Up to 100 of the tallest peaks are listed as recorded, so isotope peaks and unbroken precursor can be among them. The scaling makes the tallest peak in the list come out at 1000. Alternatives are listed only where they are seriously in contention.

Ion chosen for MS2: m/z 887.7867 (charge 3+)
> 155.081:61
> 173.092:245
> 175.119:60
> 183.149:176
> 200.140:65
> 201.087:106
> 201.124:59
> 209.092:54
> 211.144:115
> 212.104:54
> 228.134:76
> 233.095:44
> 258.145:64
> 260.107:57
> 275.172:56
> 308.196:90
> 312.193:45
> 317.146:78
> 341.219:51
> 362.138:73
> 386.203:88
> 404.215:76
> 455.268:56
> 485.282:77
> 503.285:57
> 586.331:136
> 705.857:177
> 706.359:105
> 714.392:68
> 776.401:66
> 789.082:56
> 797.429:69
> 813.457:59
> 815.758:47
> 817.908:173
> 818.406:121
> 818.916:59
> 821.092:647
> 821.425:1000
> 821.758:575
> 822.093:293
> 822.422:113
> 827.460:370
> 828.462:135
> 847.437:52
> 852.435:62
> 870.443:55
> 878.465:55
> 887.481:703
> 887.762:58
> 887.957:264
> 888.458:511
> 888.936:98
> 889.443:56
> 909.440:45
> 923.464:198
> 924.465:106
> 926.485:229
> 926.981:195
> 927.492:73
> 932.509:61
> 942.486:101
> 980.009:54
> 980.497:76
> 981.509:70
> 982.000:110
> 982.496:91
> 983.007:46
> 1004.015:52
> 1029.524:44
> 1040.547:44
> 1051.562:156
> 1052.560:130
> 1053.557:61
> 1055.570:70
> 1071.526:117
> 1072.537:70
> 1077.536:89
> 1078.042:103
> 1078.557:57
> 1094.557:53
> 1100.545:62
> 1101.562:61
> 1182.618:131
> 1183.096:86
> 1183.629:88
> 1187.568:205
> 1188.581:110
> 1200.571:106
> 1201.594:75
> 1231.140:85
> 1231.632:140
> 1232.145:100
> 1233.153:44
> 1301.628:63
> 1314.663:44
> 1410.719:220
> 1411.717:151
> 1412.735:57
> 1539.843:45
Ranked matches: {"AEPPIFYSFAKPLEEDPNLVEQK": "confident, 99%"}
Calculated mass: 2660.3374 Da; Mass error: +0.3 ppm; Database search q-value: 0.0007; Neutral mass: 2660.338 Da
What each peak is: [(275.172, "y2"), (404.215, "y3"), (503.285, "y4"), (827.460, "y7"), (942.486, "y8"), (1071.526, "y9"), (1200.571, "y10"), (1410.719, "y12"), (705.857, "y12²⁺"), (1004.015, "y17²⁺"), (1077.536, "y18²⁺"), (1182.618, "y20²⁺"), (1231.140, "y21²⁺"), (821.092, "y21³⁺"), (201.087, "b2"), (258.145, "y2-NH3"), (386.203, "y3-H2O"), (485.282, "y4-H2O"), (870.443, "y15-NH3²⁺"), (909.440, "b16-NH3²⁺"), (173.092, "a2"), (308.196, "internal-PPI"), (455.268, "internal-PPIF"), (706.359, "y12²⁺+i"), (821.425, "y21³⁺+i"), (821.758, "y21³⁺+2i"), (822.093, "y21³⁺+3i"), (828.462, "y7+i"), (1072.537, "y9+i"), (1078.042, "y18²⁺+i"), (1231.632, "y21²⁺+i"), (1411.717, "y12+i")]

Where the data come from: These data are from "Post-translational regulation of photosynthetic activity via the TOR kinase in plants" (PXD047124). Taxon: Nicotiana benthamiana. The sample: material: leaf; treatment: AZD-8055 (TOR inhibitor); dose: 10 µM. The digest was prepared with trypsin. Data were collected with HCD fragmentation on Q Exactive.